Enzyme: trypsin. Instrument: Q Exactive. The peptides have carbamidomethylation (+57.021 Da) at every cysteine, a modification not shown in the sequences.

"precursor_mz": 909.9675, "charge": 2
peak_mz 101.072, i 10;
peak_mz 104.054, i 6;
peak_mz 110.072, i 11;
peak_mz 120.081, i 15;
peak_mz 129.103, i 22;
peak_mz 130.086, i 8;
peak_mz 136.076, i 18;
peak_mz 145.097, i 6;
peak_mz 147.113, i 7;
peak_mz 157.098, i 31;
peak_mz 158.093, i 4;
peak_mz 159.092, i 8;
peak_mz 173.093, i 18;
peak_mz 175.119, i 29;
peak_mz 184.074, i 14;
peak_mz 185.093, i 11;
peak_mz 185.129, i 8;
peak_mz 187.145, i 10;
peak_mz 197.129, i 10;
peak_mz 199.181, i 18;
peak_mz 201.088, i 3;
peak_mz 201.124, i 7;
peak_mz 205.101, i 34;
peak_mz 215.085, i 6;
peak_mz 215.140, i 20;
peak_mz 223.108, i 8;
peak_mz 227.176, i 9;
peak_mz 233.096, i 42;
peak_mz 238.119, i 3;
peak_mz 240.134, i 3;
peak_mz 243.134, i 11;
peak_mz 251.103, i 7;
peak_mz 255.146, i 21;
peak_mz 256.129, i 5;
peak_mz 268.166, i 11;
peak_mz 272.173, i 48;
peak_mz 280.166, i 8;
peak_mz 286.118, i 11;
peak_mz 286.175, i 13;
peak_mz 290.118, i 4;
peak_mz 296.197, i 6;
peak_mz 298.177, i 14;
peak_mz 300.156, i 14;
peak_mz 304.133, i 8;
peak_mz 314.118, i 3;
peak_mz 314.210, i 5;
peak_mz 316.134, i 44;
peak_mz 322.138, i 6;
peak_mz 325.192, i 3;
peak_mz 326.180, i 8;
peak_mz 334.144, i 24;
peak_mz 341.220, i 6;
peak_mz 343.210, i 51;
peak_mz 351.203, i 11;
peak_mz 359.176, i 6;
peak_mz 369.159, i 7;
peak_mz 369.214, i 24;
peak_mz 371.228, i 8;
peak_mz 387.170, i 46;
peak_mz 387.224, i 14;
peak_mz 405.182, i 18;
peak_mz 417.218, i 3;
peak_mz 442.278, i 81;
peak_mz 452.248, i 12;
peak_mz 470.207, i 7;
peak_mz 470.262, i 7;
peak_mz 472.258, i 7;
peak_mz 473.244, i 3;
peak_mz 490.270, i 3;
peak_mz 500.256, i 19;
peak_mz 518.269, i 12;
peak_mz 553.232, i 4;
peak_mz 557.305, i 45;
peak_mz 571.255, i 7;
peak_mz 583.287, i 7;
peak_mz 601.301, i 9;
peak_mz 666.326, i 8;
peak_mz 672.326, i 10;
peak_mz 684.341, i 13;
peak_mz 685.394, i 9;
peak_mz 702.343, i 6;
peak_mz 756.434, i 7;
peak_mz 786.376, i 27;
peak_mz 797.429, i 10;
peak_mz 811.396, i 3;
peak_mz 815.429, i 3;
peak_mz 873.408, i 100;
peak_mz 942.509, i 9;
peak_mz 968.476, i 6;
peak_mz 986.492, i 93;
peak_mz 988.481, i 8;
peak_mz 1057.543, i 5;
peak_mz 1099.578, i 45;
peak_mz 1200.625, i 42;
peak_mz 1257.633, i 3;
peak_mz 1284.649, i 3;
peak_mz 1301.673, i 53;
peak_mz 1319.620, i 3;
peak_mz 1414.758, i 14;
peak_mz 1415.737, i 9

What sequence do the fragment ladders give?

From precursor m/z 909.9675 and charge 2+, the neutral mass comes to 1817.920 Da.

For the y series, read from the C-terminus and start from water plus a proton (19.018):
y1 175.119: +156.101 = R
y2 272.173: +97.054 = P
y3 343.210: +71.037 = A
y4 442.278: +99.068 = V
y5 557.305: +115.027 = D
y7 786.376: +229.071 = possibly D + N
y8 873.408: +87.032 = S
y9 986.492: +113.084 = L/I
y10 1099.578: +113.086 = L/I
y11 1200.625: +101.047 = T
y12 1301.673: +101.048 = T
y13 1414.758: +113.085 = L/I
Step from the last y ion to MH+: 404.17 = an unresolved gap

The b series is read from the N-terminus and starts from a proton (1.007):
b2 233.096: +232.089 = possibly M + T
b3 334.144: +101.048 = T
b4 405.182: +71.038 = A
b5 518.269: +113.087 = L/I

Partial sequence: [232.089 Da]TALTTLLS[229.071 Da]DVAPR. Read L as L or I.

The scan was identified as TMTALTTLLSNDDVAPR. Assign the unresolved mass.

232.089 = TM (calculated 232.088)
229.071 = ND (calculated 229.070)
Its calculated mass is 1817.919 Da, and the precursor gives 1817.920.

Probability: 0.99
Ions assigned:
| m/z | ion |
|---|---|
| 104.054 | M immonium |
| 145.097 | internal-TA-CO |
| 158.093 | y1-NH3 |
| 173.093 | internal-TA |
| 175.119 | y1 |
| 185.129 | internal-AL |
| 187.145 | internal-LT-CO |
| 197.129 | internal-LT-H2O |
| 199.181 | internal-LL-CO |
| 201.124 | internal-LS |
| 205.101 | a2 |
| 215.085 | b2-H2O |
| 215.140 | internal-LT |
| 227.176 | internal-LL |
| 233.096 | b2 |
| 255.146 | y2-NH3 |
| 268.166 | internal-VAP |
| 272.173 | y2 |
| 286.175 | internal-TAL |
| 296.197 | internal-LLS-H2O |
| 304.133 | internal-MTA |
| 314.210 | internal-LLS |
| 316.134 | b3-H2O |
| 326.180 | y3-NH3 |
| 334.144 | b3 |
| 343.210 | y3 |
| 387.170 | b4-H2O |
| 387.224 | internal-TALT |
| 405.182 | b4 |
| 417.218 | internal-MTAL |
| 442.278 | y4 |
| 490.270 | a5 |
| 500.256 | b5-H2O |
| 518.269 | b5 |
| 557.305 | y5 |
| 601.301 | b6-H2O |
| 786.376 | y7 |
| 815.429 | b8-H2O |
| 873.408 | y8 |
| 968.476 | y9-H2O |
| 986.492 | y9 |
| 1099.578 | y10 |
| 1200.625 | y11 |
| 1284.649 | y12-NH3 |
| 1301.673 | y12 |
| 1414.758 | y13 |